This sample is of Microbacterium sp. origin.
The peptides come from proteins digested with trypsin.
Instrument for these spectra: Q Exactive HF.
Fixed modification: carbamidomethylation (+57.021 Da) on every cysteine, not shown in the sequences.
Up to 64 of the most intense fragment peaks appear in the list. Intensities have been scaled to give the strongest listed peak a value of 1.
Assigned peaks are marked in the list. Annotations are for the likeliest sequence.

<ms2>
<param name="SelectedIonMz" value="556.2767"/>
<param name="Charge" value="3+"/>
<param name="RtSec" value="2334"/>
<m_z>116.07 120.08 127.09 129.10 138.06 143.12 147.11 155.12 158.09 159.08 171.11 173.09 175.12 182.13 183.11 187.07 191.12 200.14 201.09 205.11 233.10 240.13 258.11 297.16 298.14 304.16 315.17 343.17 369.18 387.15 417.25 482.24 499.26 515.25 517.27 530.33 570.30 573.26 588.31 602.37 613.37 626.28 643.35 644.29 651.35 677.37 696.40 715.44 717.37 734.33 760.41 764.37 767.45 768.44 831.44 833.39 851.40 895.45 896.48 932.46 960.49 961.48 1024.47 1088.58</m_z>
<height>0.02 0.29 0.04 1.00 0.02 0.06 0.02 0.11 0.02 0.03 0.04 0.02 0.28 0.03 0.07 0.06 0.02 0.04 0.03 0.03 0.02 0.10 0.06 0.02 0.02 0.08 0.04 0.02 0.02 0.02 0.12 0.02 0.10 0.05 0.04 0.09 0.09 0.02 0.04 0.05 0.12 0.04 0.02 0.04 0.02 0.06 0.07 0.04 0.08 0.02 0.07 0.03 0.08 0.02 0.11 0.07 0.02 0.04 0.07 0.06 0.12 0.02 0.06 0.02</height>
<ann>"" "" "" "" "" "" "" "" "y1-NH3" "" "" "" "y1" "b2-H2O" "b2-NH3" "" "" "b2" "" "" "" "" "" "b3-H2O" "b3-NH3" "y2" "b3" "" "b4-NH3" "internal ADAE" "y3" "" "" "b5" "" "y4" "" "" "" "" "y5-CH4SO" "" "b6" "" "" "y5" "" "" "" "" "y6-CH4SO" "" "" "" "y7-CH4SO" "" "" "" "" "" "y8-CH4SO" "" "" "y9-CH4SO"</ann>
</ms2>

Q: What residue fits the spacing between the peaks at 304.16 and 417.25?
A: The gap comes to 113.09. The residue that fits is leucine or isoleucine (L/I), residue mass 113.08.

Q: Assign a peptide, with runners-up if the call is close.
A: KADAEKEAM(ox)M(ox)LLER (prob. 0.99)

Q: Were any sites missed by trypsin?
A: No cut occurred after K1 and K6, so the count is 2.

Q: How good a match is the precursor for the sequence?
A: The m/z should be 556.2761 in theory, so the error is +1.0 ppm.